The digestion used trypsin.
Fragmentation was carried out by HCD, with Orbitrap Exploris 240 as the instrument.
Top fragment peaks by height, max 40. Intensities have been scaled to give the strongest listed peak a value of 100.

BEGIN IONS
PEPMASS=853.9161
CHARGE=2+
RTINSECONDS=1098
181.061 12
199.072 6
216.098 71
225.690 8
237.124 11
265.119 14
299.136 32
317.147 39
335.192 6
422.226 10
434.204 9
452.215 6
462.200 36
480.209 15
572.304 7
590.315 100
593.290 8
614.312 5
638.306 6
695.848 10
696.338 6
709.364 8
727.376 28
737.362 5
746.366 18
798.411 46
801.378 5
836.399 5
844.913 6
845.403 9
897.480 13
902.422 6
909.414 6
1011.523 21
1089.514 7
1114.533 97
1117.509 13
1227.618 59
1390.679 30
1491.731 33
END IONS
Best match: SQTYICNVAHPASSTK
Certainty: firm, 99%
Modified residues: none | Elemental formula: C72H115N21O25S | Calculated mass: 1705.8094 Da | Precursor error: +4.8 ppm | Share of listed intensity explained: 93% | Cleavages seen: 11 of 15 | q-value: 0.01
Peak identities:
ion	m/z
b2-NH3	199.072
b2	216.098
int TY-CO	237.124
int TY	265.119
b3-H2O	299.136
b3	317.147
y3	335.192
y4	422.226
a4	452.215
b4-H2O	462.200
b4	480.209
y6-H2O	572.304
y6	590.315
b5	593.290
y12²⁺	614.312
y13²⁺	695.848
y7-H2O	709.364
y7	727.376
y14-H2O²⁺	737.362
y14²⁺	746.366
y8	798.411
prec-H2O²⁺	844.913
prec-NH3²⁺	845.403
y9	897.480
b8	909.414
y10	1011.523
a10	1089.514
y11	1114.533
b10	1117.509
y12	1227.618
y13	1390.679
y14	1491.731